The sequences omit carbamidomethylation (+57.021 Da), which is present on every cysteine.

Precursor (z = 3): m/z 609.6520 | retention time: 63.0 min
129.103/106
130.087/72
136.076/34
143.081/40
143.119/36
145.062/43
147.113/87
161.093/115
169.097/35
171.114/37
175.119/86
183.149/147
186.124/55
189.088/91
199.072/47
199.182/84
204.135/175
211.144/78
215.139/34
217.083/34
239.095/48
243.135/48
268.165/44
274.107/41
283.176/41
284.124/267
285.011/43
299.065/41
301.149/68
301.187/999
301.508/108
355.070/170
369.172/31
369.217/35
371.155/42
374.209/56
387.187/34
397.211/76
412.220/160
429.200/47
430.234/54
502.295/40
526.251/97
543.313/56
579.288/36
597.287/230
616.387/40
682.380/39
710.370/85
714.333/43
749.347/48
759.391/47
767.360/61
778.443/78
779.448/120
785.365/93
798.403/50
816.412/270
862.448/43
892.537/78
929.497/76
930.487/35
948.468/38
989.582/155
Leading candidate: TSPADLEALLGSEIEPGK, probability 0.99
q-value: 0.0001
Annotated peaks: y1 147.113, y2 204.135, y3 301.187, y4 430.234, y5 543.313, y7 759.391, y8 816.412, y9 929.497, b2 189.088, b7 714.333, b8 785.365, y1-H2O 129.103, y1-NH3 130.087, y2-H2O 186.124, y3-H2O 283.176, y4-H2O 412.220, y8-H2O 798.403, b8-H2O 767.360, a2 161.093, int(LG-CO) 143.119, int(GS) 145.062, int(PA) 169.097, int(LG) 171.114, int(SE-H2O) 199.072, int(LE-CO) 215.139, int(SE) 217.083, int(LE) 243.135, int(PAD) 284.124, int(SPAD) 371.155, int(LGSE) 387.187, int(PADL) 397.211, int(ADLE) 429.200, int(PADLE) 526.251, int(PADLEA) 597.287

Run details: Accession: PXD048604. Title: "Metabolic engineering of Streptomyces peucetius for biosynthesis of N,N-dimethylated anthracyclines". The specimen is from Streptomyces peucetius subsp. caesius. The proteins had been digested by trypsin. Mass spectrometer: Q Exactive HF. Fragmentation method: HCD.